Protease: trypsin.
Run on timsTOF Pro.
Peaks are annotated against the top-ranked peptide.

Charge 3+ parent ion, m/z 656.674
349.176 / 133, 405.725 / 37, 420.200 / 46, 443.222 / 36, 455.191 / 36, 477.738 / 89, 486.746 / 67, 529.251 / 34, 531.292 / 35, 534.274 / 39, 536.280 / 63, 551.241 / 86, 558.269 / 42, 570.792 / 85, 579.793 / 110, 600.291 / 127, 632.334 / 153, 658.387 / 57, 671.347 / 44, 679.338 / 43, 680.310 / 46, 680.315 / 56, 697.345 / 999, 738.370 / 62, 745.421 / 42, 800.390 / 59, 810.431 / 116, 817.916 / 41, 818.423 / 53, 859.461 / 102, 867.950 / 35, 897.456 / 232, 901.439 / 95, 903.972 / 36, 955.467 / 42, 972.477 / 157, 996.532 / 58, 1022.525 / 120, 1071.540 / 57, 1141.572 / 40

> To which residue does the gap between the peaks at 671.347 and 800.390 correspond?
Gap 129.043: glutamate (E), residue mass 129.043.

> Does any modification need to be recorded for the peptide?
No, there is none to report.

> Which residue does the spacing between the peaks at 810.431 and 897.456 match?
Observed 87.025, residue mass 87.032, matched to serine (S).

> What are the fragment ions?
y4: 529.251
y5 +A: 600.291
y6 +P: 697.345
y6^2+: 349.176
y7 +L: 810.431
y7^2+: 405.725
y8 +S: 897.456
y9 +V: 996.532
y15^2+: 817.916
b5: 558.269
b6 +L: 671.347
b7 +E: 800.390
b8 +T: 901.439
b9 +A: 972.477
b9^2+: 486.746
b10 +V: 1071.540
b10^2+: 536.280
b11^2+ +S: 579.793
y6-NH3: 680.315
b9-H2O^2+: 477.738
b11-H2O^2+: 570.792
int. PANH: 420.200
int. PANHM: 551.241
y15^2+ isotope: 818.423

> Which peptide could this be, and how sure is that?
YAVSHLETAVSLPANHMK
How sure: almost certain, 99%
Probable second peptide in the scan: YQYNITDQIR (2+), giving b3 455.191, y4 531.292, y5 632.334, y6 745.421, y7 859.461, y8 1022.525